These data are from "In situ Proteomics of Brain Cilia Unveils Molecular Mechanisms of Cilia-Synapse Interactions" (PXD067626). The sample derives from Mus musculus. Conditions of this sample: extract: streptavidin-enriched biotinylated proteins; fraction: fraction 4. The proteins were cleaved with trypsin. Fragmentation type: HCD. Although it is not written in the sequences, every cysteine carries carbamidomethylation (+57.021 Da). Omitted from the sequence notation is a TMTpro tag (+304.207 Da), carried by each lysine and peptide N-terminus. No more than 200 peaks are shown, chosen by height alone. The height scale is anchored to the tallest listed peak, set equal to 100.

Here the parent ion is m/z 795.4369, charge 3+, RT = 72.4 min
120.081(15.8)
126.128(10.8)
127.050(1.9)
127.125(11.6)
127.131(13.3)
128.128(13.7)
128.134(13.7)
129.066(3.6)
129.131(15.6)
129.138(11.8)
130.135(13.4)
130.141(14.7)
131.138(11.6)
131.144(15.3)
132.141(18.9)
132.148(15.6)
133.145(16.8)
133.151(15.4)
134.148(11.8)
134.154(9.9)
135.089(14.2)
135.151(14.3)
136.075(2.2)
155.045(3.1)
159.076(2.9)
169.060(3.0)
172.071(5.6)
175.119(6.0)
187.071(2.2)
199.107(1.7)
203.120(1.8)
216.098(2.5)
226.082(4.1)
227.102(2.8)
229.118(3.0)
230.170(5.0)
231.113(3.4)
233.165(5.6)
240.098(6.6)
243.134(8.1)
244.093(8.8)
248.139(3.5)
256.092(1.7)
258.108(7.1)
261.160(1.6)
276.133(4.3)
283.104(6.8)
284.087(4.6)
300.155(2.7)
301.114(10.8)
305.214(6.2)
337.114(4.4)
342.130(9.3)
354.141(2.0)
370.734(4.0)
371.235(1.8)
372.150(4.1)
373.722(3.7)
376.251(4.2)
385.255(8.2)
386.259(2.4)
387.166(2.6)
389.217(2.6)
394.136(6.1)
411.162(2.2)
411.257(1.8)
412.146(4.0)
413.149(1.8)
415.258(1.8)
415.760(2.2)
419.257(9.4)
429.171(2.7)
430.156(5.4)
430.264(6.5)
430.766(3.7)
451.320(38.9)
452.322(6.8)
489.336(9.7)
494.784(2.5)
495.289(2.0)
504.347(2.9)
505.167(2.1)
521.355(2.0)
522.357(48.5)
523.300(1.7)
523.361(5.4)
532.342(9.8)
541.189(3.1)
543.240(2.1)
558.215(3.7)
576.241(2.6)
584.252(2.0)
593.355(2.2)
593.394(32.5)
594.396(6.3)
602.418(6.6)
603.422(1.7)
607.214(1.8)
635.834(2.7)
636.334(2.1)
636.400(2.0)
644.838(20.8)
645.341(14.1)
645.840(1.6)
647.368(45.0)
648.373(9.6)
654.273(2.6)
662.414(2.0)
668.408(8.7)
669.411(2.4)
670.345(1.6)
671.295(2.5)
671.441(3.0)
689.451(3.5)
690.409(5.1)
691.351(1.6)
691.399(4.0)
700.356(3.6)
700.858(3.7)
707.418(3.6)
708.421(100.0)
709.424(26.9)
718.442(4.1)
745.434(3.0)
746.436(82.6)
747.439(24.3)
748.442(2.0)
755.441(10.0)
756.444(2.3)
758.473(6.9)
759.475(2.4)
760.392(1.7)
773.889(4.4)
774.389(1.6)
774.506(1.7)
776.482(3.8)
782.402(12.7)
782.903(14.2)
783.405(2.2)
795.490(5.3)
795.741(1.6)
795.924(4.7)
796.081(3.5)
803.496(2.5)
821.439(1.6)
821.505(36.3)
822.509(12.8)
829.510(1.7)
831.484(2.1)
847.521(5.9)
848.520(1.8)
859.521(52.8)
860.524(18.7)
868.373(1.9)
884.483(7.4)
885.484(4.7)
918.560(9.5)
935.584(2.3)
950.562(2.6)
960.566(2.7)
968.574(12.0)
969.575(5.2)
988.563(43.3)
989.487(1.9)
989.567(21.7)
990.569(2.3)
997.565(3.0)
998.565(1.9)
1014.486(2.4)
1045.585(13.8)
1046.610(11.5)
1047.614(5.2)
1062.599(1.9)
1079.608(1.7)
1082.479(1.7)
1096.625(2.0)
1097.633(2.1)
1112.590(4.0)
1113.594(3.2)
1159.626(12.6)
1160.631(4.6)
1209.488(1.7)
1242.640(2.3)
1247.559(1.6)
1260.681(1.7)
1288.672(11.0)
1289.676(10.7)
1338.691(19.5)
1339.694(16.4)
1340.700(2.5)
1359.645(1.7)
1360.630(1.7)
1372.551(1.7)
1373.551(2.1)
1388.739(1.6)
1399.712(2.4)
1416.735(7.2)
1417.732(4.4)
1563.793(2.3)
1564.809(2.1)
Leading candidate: ALLSSAAQPEDLESPSVPLR
Estimated confidence: 0.90
Competing matches: nothing close
Modifications: only the fixed ones
Elemental formula: C98[13C]7H175N25[15N]2O35
Theoretical neutral mass: 2383.2919 Da
Mass error: -1.3 ppm
Matched intensity: 27%
Identified fragments: 1338.691 y12, 132.141 tag reporter, 133.145 tag reporter, 1339.694 y12+i, 132.148 tag reporter, 129.131 tag reporter, 133.151 tag reporter, 131.144 tag reporter, 130.141 tag reporter, 135.151 tag reporter, 128.128 tag reporter, 128.134 tag reporter, 130.135 tag reporter, 127.131 tag reporter, 134.148 tag reporter, 129.138 tag reporter, 131.138 tag reporter, 127.125 tag reporter, 1046.610 b8, 126.128 tag reporter, 755.441 y7, 134.154 tag reporter, 489.336 b2, 918.560 b7, 668.408 y6, 385.255 y3, 884.483 y8, 758.473 b5-H2O, 602.418 b3, 305.214 tag ion, 175.119 y1, 847.521 b6, 1047.614 b8+i, 885.484 y8+i, 376.251 b1, 1112.590 y10, 776.482 b5, 689.451 b4, 1113.594 y10+i, 997.565 y9, 671.441 b4-H2O, 1340.700 y12+2i, 669.411 y6+i, 759.475 b5-H2O+i, 386.259 y3+i, 756.444 y7+i, 998.565 y9+i, 848.520 b6+i, 603.422 b3+i, 760.392 y14-H2O^2, 829.510 b6-H2O